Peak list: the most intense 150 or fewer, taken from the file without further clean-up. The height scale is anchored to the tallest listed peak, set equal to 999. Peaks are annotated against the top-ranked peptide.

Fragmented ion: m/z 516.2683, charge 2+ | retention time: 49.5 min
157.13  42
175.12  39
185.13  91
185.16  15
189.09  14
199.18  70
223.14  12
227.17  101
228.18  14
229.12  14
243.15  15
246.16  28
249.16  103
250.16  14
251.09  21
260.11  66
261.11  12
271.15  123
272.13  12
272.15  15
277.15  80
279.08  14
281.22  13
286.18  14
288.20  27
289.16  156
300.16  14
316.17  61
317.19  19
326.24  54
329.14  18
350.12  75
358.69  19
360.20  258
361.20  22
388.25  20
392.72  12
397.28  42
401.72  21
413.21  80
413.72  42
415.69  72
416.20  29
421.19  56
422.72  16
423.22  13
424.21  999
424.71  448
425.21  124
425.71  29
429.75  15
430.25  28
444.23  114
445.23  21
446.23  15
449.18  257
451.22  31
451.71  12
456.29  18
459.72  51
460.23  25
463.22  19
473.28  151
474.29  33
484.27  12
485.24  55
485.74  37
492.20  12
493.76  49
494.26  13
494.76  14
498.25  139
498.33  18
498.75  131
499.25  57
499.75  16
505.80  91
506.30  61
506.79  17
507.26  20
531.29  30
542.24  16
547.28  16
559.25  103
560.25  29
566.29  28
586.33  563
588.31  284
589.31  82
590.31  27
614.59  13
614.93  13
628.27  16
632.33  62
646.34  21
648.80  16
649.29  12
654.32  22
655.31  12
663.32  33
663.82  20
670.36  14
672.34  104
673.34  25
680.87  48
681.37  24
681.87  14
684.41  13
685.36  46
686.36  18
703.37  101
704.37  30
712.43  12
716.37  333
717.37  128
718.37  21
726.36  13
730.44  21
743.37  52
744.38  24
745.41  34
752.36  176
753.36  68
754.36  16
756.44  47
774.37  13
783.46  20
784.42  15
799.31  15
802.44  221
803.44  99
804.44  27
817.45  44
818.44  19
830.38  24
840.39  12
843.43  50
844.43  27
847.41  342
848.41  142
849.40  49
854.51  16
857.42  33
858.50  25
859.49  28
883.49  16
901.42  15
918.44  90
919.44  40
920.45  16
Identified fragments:
- y1, 175.12
- y2, 289.16
- y3, 360.20
- y4, 473.28
- y5, 588.31
- y6, 716.37
- y6^2+, 358.69
- y7, 847.41
- y7^2+, 424.21
- y8, 918.44
- y8^2+, 459.72
- b2, 185.13
- b3, 316.17
- b4, 444.23
- b5, 559.25
- b6, 672.34
- b7, 743.37
- b8, 857.42
- y2-NH3, 272.13
- y7-NH3, 830.38
- y7-NH3^2+, 415.69
- y8-NH3, 901.42
- b6-H2O, 654.32
- b6-NH3, 655.31
- b8-NH3, 840.39
- a2, 157.13
- precursor-H2O^2+, 507.26
- internal DL, 229.12
- internal MQ, 260.11
- internal DLA, 300.16
- internal MQ isotope, 261.11
- y3 isotope, 361.20
- y7-NH3^2+ isotope, 416.20
- y7^2+ isotope, 424.71
- y7^2+ 2nd isotope, 425.21
- y7^2+ 3rd isotope, 425.71
- b4 isotope, 445.23
- y8^2+ isotope, 460.23
- y4 isotope, 474.29
- b5 isotope, 560.25
- y5 isotope, 589.31
- y5 2nd isotope, 590.31
- b6 isotope, 673.34
- y6 isotope, 717.37
- y6 2nd isotope, 718.37
- b7 isotope, 744.38
- y7 isotope, 848.41
- y7 2nd isotope, 849.40
Leading candidate: IAMQDLANR, 0.99
Modifications: none | Bonds covered: 8 of 8 | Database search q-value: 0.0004 | Stretches of unproven order: none

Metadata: Proteins were digested with trypsin. Precursors were fragmented using CID; instrument: LTQ Orbitrap Velos.